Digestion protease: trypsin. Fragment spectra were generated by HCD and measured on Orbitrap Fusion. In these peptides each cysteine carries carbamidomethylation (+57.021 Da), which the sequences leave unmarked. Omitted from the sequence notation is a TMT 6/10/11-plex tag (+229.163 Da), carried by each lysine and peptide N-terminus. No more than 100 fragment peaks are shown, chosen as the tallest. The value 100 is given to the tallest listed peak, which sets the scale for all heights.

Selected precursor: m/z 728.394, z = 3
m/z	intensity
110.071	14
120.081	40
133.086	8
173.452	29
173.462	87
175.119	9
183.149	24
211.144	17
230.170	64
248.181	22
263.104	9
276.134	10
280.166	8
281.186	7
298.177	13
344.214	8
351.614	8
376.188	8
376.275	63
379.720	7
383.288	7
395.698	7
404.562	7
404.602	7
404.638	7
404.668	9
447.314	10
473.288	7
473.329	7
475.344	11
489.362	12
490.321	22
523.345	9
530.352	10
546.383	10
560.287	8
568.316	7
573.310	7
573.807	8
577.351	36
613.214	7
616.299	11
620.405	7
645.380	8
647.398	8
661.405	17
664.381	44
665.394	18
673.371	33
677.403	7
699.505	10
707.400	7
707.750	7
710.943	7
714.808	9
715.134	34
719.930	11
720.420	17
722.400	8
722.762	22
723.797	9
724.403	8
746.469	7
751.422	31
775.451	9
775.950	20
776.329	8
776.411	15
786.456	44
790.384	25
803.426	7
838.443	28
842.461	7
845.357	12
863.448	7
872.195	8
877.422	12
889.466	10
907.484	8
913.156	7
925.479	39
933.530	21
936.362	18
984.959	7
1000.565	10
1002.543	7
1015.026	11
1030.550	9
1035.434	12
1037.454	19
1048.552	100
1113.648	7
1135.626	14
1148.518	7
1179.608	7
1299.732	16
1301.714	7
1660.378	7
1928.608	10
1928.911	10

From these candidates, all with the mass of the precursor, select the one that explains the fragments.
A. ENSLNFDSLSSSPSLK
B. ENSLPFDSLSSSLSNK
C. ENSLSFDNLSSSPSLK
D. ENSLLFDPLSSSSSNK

D, which is ENSLLFDPLSSSSSNK.

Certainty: 98%
Fragment assignments: 120.081 Imm-F, 230.170 intact tag, 280.166 internal-PLS-H2O, 298.177 internal-PLS, 376.188 internal-LFD, 376.275 y1, 473.288 y2-NH3, 490.321 y2, 560.287 b3, 568.316 y9²⁺, 577.351 y3, 645.380 a4, 664.381 y4, 673.371 b4, 722.400 p-H2O³⁺, 751.422 y5, 786.456 b5, 803.426 y13-H2O²⁺, 838.443 y6, 907.484 y7-H2O, 925.479 y7, 933.530 b6, 1030.550 b7-H2O, 1048.552 b7, 1135.626 y9